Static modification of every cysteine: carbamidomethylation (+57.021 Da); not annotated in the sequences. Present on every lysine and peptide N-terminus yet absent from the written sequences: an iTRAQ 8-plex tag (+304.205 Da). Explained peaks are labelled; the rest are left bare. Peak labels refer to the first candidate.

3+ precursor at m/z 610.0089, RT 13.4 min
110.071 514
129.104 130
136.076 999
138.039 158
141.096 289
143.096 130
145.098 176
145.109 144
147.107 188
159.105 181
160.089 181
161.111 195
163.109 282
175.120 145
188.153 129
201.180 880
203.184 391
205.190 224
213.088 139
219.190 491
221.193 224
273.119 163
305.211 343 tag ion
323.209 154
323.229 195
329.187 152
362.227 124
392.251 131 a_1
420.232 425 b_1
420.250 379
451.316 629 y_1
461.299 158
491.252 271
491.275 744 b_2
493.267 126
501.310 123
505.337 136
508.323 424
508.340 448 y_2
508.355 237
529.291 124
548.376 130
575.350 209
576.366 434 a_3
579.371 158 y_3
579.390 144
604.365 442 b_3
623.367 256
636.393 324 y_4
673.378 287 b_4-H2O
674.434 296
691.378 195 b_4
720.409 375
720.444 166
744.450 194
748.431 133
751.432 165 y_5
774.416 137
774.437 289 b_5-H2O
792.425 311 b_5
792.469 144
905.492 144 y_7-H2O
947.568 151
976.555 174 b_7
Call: DAISTLATN[Deamidated]GAGK [98%]
Mods: deamidation on N9
Theoretical neutral mass: 1827.0199 Da
Precursor mass error: -8.2 ppm
Intensity explained: 33%
Bond coverage: 11 of 12
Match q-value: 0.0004
Neutral mass: 1827.005 Da
Order taken from the database: L6-A7

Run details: The sample under study is from Arachis hypogaea. Recorded for this sample: run type: fraction series; material: shell; extract: high-pH reversed-phase peptide fraction; itraq channels: mixed treatment conditions. Cleavage enzyme: trypsin. Mass spectrometer used: TripleTOF 5600.